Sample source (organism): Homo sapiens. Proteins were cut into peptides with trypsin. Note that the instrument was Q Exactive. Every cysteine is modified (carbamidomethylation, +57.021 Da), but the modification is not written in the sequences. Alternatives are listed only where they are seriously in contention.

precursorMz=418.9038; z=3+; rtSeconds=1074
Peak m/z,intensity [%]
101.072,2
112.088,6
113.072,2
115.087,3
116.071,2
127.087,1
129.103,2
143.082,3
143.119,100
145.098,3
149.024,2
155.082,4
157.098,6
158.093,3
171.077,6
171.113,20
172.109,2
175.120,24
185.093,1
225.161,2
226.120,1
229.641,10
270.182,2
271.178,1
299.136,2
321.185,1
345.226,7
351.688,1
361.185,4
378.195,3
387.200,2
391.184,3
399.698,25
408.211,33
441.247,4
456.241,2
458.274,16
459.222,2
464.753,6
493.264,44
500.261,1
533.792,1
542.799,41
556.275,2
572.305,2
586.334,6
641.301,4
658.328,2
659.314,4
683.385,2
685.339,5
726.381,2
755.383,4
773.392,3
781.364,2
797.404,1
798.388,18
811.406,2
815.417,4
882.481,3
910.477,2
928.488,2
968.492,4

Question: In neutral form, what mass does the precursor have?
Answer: 1253.690 Da, the result of (m/z minus 1.00728) times 3.

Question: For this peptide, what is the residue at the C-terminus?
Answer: Arginine (R)

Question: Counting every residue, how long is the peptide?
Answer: It contains 12 residues.

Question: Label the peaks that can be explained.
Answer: 101.072 imm. Q, 112.088 imm. R-NH3, 129.103 int VG-CO, 143.082 int P(+15.99)G-CO, 143.119 a2, 157.098 int VG, 158.093 y1-NH3, 171.077 int P(+15.99)G, 171.113 b2, 175.120 y1, 270.182 b3, 299.136 int P(+15.99)GQ, 351.688 y6 2+, 361.185 y3, 399.698 y7-NH3 2+, 408.211 y7 2+, 456.241 y8-NH3 2+, 464.753 y8 2+, 493.264 y9 2+, 500.261 y4-NH3, 533.792 y10-H2O 2+, 542.799 y10 2+, 641.301 int P(+15.99)GQRGE, 685.339 y6-NH3, 797.404 y7-H2O, 798.388 y7-NH3, 815.417 y7, 968.492 y9-NH3

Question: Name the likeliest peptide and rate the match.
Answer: GIVGLP(+15.99)GQRGER, probability 90%

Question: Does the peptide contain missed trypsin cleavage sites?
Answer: 1 missed: after R9.

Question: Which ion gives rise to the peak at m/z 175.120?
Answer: At m/z 175.120 the ion is y1, which denotes the last residue (R), charge 1+.